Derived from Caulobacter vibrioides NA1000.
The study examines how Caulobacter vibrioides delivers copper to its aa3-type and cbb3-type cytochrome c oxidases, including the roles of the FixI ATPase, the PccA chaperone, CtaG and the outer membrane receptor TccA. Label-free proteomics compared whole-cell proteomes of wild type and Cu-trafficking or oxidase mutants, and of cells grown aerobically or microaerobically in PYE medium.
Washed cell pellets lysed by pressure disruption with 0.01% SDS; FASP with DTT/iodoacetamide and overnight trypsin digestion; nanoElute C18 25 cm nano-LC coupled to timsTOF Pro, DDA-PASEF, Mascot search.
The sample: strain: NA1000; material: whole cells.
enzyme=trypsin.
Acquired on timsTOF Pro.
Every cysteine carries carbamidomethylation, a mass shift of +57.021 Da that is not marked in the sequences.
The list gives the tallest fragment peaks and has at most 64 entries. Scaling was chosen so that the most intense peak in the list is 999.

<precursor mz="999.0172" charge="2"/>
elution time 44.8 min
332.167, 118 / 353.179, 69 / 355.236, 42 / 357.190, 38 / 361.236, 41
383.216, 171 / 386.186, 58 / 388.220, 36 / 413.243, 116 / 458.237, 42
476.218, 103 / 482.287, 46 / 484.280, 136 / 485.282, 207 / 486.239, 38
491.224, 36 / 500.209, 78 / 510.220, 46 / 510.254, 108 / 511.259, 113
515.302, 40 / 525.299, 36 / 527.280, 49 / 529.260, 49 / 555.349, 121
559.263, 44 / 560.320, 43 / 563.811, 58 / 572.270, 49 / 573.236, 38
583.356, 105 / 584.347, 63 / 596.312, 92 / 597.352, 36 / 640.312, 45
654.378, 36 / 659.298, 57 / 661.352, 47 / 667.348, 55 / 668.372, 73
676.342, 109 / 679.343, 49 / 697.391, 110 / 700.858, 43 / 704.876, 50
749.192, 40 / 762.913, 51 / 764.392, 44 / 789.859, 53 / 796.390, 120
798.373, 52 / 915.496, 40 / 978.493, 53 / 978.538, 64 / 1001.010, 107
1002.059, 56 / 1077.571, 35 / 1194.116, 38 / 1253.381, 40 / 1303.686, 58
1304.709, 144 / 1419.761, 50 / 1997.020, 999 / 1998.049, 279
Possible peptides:
1) FNVDLSPFPALEAAAAHAR (highly likely)
Modified residues: none
Calculated mass: 1996.0167 Da
Backbone bonds with an ion: 7 of 18
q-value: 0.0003
Protein: Maleylpyruvate isomerase (CCNA_03683, A0A0H3CFM6)
Residues: 176-194
Neutral mass: 1996.020 Da
Order not fixed by the main ion series: F1-D4, P7-F8, P9-L11, E12-A14, H17-R19
Assignments:
332.167, 118 <?> / 353.179, 69 <?> / 355.236, 42 <?> / 357.190, 38 <?> / 361.236, 41 <?>
383.216, 171 <y3> / 386.186, 58 <?> / 388.220, 36 <?> / 413.243, 116 <?> / 458.237, 42 <?>
476.218, 103 <b4> / 482.287, 46 <?> / 484.280, 136 <?> / 485.282, 207 <?> / 486.239, 38 <?>
491.224, 36 <?> / 500.209, 78 <?> / 510.220, 46 <?> / 510.254, 108 <?> / 511.259, 113 <?>
515.302, 40 <?> / 525.299, 36 <y5> / 527.280, 49 <?> / 529.260, 49 <?> / 555.349, 121 <?>
559.263, 44 <?> / 560.320, 43 <?> / 563.811, 58 <?> / 572.270, 49 <b5-NH3> / 573.236, 38 <?>
583.356, 105 <?> / 584.347, 63 <?> / 596.312, 92 <?> / 597.352, 36 <?> / 640.312, 45 <?>
654.378, 36 <?> / 659.298, 57 <b6-NH3> / 661.352, 47 <y13 2+> / 667.348, 55 <?> / 668.372, 73 <?>
676.342, 109 <b6> / 679.343, 49 <?> / 697.391, 110 <?> / 700.858, 43 <?> / 704.876, 50 <y14 2+>
749.192, 40 <?> / 762.913, 51 <?> / 764.392, 44 <?> / 789.859, 53 <?> / 796.390, 120 <y8>
798.373, 52 <?> / 915.496, 40 <?> / 978.493, 53 <?> / 978.538, 64 <?> / 1001.010, 107 <?>
1002.059, 56 <?> / 1077.571, 35 <y11> / 1194.116, 38 <?> / 1253.381, 40 <?> / 1303.686, 58 <y13-H2O>
1304.709, 144 <?> / 1419.761, 50 <?> / 1997.020, 999 <?> / 1998.049, 279 <?>